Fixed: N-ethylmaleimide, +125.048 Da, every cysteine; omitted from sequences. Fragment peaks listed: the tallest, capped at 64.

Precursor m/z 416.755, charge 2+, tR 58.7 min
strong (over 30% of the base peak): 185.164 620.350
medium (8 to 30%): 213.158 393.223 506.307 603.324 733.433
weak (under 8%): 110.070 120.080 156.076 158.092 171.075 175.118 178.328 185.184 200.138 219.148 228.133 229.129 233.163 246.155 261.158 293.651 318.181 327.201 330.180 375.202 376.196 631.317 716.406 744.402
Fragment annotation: y_5 = 620.350 | a_2 = 185.164 | y_4 = 506.307 | y_6 = 733.433 | y_3 = 393.223 | b_2 = 213.158 | y_5-17 = 603.324 | y_1 = 175.118 | b_3 = 327.201 | int IN = 228.133 | int LF = 261.158 | immonium F = 120.080 | int IN-28 = 200.138 | int LF-28 = 233.163 | y_6-17 = 716.406 | y_3-17 = 376.196 | y_2 = 246.155 | int NLF = 375.202 | y_1-17 = 158.092 | y_2-17 = 229.129
Possible identities: {"VINLFAR": "firm"}
PTMs: none
Formula: C39H65N11O9
Explained intensity: 92%
Backbone bonds with an ion: 6 of 6
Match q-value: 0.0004
Measured neutral mass: 831.495 Da
Order not shown by the fragments: none

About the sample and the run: Species listed for the study: Yarrowia lipolytica and Rhodotorula toruloides. Conditions of this sample: strain: IFO0880; material: cells; method: label-free data-dependent acquisition, Orbitrap Fusion Lumos. The protease here was trypsin. Fragmentation was done with HCD.